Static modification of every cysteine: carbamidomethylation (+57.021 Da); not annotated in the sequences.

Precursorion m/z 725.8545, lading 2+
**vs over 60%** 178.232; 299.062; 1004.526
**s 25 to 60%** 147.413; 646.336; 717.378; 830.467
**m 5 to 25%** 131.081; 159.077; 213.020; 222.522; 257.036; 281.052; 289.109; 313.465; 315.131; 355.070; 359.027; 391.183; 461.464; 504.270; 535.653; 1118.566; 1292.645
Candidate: SASSNSSLAAALEDK - very high, 99%
PTMs: none
Elemental formula: C58H99N17O26
Monoisotopic mass: 1449.6947 Da
Error: -0.2 ppm
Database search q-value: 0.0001
From protein: GTPase-activating protein and VPS9 domain-containing protein 1 (LOC113494592, A0A7E5VKT0)
Location: 550-564
Precursor neutral mass: 1449.694 Da
Annotated peaks:
391.183 y3
504.270 y4
646.336 y6
717.378 y7
830.467 y8
1004.526 y10
1118.566 y11
1292.645 y13
159.077 b2
315.131 b4-H2O
131.081 a2

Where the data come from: Species in the dataset: Spodoptera frugiperda and Trichoplusia ni. Sample conditions: strain: High Five; material: cells; extract: tryptic peptides, high pH reversed-phase prefractionated; method: MaxQuant Andromeda peak list, HCD FTMS. The proteins had been digested by trypsin. Note that fragments of known charge are reported as if singly charged.